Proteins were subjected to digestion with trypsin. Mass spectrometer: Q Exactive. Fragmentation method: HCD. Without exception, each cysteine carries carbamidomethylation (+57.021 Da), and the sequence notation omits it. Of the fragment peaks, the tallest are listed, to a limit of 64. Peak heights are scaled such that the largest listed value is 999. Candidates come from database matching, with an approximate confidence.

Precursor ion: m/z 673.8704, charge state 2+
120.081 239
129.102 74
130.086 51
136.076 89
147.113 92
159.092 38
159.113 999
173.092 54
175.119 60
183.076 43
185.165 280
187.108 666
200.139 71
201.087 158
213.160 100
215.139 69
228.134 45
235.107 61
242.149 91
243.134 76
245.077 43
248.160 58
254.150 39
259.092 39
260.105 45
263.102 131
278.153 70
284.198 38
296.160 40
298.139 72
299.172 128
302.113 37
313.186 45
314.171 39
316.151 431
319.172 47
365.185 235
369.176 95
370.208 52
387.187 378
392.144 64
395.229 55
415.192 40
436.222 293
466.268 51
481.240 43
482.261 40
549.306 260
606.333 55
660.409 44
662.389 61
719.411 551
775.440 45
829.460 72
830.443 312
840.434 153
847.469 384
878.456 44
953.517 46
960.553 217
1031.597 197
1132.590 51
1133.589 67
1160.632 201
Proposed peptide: SVEAIQGIIASMK
ID confidence: very strong
Other contenders: none in contention
PTMs: none
Molecular formula: C58H103N15O19S
Error: -1.0 ppm
Cleavages seen: 11 of 12
Measured neutral mass: 1345.726 Da
Specificity: one end was not made by the enzyme
Peak identities:
120.081 239 n/a
129.102 74 y1-H2O
130.086 51 y1-NH3
136.076 89 n/a
147.113 92 y1
159.092 38 n/a
159.113 999 a2
173.092 54 internal EA-CO
175.119 60 n/a
183.076 43 internal EA-H2O
185.165 280 n/a
187.108 666 b2
200.139 71 n/a
201.087 158 internal EA
213.160 100 n/a
215.139 69 n/a
228.134 45 n/a
235.107 61 n/a
242.149 91 internal IQ
243.134 76 n/a
245.077 43 n/a
248.160 58 n/a
254.150 39 n/a
259.092 39 n/a
260.105 45 n/a
263.102 131 n/a
278.153 70 y2
284.198 38 internal GII
296.160 40 internal EAI-H2O
298.139 72 b3-H2O
299.172 128 internal IQG
302.113 37 n/a
313.186 45 internal AIQ
314.171 39 internal EAI
316.151 431 b3
319.172 47 n/a
365.185 235 y3
369.176 95 b4-H2O
370.208 52 internal AIQG
387.187 378 b4
392.144 64 n/a
395.229 55 n/a
415.192 40 n/a
436.222 293 y4
466.268 51 n/a
481.240 43 n/a
482.261 40 b5-H2O
549.306 260 y5
606.333 55 n/a
660.409 44 n/a
662.389 61 y6
719.411 551 y7
775.440 45 n/a
829.460 72 y8-H2O
830.443 312 y8-NH3
840.434 153 n/a
847.469 384 y8
878.456 44 n/a
953.517 46 n/a
960.553 217 y9
1031.597 197 y10
1132.590 51 n/a
1133.589 67 n/a
1160.632 201 y11